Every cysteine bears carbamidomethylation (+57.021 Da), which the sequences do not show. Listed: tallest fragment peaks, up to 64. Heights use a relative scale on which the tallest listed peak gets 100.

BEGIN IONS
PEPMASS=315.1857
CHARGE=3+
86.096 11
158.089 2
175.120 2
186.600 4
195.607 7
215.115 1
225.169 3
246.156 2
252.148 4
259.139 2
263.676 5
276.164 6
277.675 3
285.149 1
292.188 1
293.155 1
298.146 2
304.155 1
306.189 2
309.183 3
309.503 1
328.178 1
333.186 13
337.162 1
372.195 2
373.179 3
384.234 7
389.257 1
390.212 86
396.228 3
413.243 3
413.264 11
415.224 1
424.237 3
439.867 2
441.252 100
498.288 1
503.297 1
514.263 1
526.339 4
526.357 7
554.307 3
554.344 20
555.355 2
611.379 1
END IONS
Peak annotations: y1 +R 175.120, y2 +T 276.164, y3 +G 333.186, y4 +G 390.212, y4++ 195.607, y5 +L 503.297, y5++ 252.148, b4 384.234, b5 +G 441.252, b6 +L 554.344, b6++ 277.675, b7++ +G 306.189, y2-NH3 259.139, y4-H2O 372.195, y4-NH3 373.179, y4-H2O++ 186.600, b5-NH3 424.237, a5 413.264, precursor-H2O+++ 309.183, immonium L/I 86.096
Proposed peptide: RLGGGLGGTR
Est. probability: 99%
Could also be: none
PTMs: none
Formula: C38H70N16O12
Calculated monoisotopic mass: 942.5359 Da
Matched intensity: 85%
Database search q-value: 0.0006
Protein match: U1 small nuclear ribonucleoprotein 70 kDa (SNRNP70, P08621)
Measured neutral mass: 942.535 Da

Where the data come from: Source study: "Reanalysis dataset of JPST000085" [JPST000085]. Organism: Homo sapiens. Experimental condition: strain: 585A1 induced pluripotent stem cell line; material: cells. Digest: trypsin. These spectra were measured on TripleTOF 5600.